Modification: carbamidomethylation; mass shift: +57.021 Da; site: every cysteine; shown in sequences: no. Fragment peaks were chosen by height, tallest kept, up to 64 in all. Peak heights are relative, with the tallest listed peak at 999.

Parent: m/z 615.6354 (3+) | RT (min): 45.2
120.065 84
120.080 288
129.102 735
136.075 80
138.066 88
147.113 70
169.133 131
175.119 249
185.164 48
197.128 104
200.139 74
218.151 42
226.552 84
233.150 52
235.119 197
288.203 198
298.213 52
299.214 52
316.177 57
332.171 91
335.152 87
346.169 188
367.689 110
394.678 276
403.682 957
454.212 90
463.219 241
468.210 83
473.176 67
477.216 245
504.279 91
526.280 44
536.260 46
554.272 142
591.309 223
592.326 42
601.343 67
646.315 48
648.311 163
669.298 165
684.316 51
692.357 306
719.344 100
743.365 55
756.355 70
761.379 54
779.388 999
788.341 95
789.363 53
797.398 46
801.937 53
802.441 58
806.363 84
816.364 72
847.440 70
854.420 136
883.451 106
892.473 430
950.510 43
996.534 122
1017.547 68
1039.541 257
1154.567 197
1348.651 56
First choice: HPVYGHDFLSTSSELR
Certainty: secure, 99%
Alternatives: none
PTMs: none
Elemental formula: C82H121N23O26
Mass error: -0.5 ppm
Matched intensity: 70%
Bond coverage: 14 of 15
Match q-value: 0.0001
Measured neutral mass: 1843.884 Da
Order not shown by the fragments: S13-E14
Fragment assignments:
779.388,y7
403.682,b7(2+)
892.473,y8
692.357,y6
120.080,imm. F
394.678,b7-H2O(2+)
1039.541,y9
175.119,y1
477.216,b8(2+)
463.219,int DFLS
591.309,y5
288.203,y2
235.119,b2
1154.567,y10
346.169,b6(2+)
669.298,int PVYGHD
554.272,b5
854.420,y15(2+)
169.133,int PV-CO
197.128,int PV
788.341,b7-H2O
504.279,y4
806.363,b7
468.210,b8-H2O(2+)
136.075,imm. Y
756.355,y13(2+)
473.176,int YGHD
316.177,b3-H2O
1348.651,y12
761.379,y7-H2O
646.315,y11(2+)
536.260,b5-H2O
526.280,a5
Probably co-isolated: LKGTLNTVAVKAPGFGDR (3+, m/z 615.35): y6 648.311, y7 719.344, y8 847.440, y10 1017.547

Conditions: Organism: Fervidobacterium pennivorans DSM 9078. Sample details: strain: DSM 9078; genome: CP003260. Protein digestion was performed with trypsin. The measurements were made on Orbitrap Exploris 480.